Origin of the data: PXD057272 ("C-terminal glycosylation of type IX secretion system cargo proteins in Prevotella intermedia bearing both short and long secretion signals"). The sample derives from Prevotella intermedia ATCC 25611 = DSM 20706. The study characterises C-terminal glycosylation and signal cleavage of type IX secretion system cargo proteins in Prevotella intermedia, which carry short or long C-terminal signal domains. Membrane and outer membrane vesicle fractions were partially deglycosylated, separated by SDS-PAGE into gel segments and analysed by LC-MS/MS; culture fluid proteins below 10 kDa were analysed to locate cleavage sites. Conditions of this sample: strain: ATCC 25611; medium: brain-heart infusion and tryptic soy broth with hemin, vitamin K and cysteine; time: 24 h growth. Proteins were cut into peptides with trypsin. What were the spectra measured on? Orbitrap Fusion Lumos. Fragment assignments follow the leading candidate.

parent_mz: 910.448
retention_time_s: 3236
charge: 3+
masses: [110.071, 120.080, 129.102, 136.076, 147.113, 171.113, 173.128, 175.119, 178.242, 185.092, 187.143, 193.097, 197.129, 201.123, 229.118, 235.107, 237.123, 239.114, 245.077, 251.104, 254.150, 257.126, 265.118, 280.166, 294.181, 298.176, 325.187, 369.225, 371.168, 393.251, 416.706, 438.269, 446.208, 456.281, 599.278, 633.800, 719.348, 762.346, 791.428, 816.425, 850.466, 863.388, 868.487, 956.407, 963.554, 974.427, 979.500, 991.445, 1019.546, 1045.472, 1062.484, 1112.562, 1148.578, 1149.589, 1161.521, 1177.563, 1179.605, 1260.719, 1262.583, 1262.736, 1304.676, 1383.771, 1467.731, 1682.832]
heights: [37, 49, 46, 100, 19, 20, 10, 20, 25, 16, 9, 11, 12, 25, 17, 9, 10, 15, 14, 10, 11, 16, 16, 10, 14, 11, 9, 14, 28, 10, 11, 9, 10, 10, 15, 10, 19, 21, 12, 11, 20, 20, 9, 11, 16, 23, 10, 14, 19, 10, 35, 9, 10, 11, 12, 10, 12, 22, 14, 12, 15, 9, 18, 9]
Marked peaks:
* 136.08 = imm Y
* 110.07 = imm H
* 1062.48 = y9
* 371.17 = y3
* 201.12 = SI internal
* 974.43 = y8-NH3
* 762.35 = y6
* 863.39 = y7
* 1019.55 = b9
* 1467.73 = b13
* 229.12 = LD internal
* 265.12 = TY internal
* 257.13 = y2
* 1304.68 = b12
* 599.28 = y5
* 239.11 = y2-H2O
* 245.08 = DE internal
* 1262.58 = y11
* 991.45 = y8
* 791.43 = b7
* 1149.59 = b10 iso1
* 1045.47 = y9-NH3
* 251.10 = YS internal
* 237.12 = TY-CO internal
* 173.13 = SI-CO internal
* 1148.58 = b10
* 456.28 = b4
* 235.11 = YA internal
* 438.27 = b4-H2O
* 325.19 = b3-H2O
Rank 1: VDKLTYALDEVGYSIAQTYEVNHT, secure
Modified residues: none; Elemental formula: C122H185N29O42; Intensity explained: 53%; Neutral mass: 2728.322 Da; Order not shown by the fragments: V1-L4, T5-A7, L8-D9, V11-G12, S14-I15, E20-V21, H23-T24